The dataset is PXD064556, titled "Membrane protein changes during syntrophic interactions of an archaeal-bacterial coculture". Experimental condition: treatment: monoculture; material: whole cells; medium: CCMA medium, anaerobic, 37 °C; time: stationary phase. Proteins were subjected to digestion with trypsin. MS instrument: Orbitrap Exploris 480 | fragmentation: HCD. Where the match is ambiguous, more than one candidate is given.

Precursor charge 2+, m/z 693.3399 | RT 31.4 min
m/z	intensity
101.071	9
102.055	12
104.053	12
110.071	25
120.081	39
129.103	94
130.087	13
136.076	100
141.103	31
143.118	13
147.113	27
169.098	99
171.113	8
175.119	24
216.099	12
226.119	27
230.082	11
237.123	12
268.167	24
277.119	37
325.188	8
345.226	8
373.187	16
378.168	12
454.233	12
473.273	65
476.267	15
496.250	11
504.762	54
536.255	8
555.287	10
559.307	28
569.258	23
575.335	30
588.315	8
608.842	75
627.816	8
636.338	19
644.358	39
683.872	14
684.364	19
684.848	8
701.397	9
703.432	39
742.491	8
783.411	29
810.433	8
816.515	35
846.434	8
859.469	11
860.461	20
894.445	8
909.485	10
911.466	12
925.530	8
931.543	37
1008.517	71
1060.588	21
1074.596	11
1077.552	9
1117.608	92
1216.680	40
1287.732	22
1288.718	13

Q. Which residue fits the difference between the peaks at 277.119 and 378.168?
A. Between the peaks lies a gap of 101.049, matching threonine (T), for which the residue mass is 101.048.

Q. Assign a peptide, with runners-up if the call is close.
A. (ac)-AYTPQFYPGATK - 99%

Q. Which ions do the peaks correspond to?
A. {"immonium Q": 101.071, "immonium F": 120.081, "y1-H2O": 129.103, "y1-NH3": 130.087, "immonium Y": 136.076, "y1": 147.113, "int(PGA)": 226.119, "b2": 277.119, "int(PQF)": 373.187, "b3": 378.168, "y5": 473.273, "y9-NH3 2+": 496.250, "y9 2+": 504.762, "int(PQFY)": 536.255, "y10 2+": 555.287, "y11-H2O 2+": 627.816, "y6": 636.338, "y7": 783.411, "y8-NH3": 894.445, "y8": 911.466, "y9": 1008.517}

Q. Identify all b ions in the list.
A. b2 and b3.

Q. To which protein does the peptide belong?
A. Methyl-coenzyme M reductase subunit gamma (mcrG, Q6LWZ6, Methanococcus maripaludis), residues 2 to 13.

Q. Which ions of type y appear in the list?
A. y1, y5, y6, y7, y8, y9 and y10.